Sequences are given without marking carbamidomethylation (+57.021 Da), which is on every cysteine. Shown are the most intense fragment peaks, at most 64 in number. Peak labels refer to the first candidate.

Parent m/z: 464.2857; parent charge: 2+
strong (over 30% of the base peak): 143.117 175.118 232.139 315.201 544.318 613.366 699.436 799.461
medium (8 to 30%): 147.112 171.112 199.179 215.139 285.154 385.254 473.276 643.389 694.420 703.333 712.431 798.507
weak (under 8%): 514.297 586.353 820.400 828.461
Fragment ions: 799.461 is y7 | 175.118 is y1 | 613.366 is y5 | 315.201 is b3 | 712.431 is y6 | 385.254 is y3 | 694.420 is y6-H2O | 514.297 is y4
Possible sequences: {"KSVVEPLR": "99%"}
Chemical formula: C41H74N12O12
Mass error: +2.1 ppm
Explained intensity: 45%
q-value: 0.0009

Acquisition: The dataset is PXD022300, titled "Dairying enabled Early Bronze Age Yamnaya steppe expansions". The enzyme used for digestion was trypsin. Spectrometer: Q Exactive HF.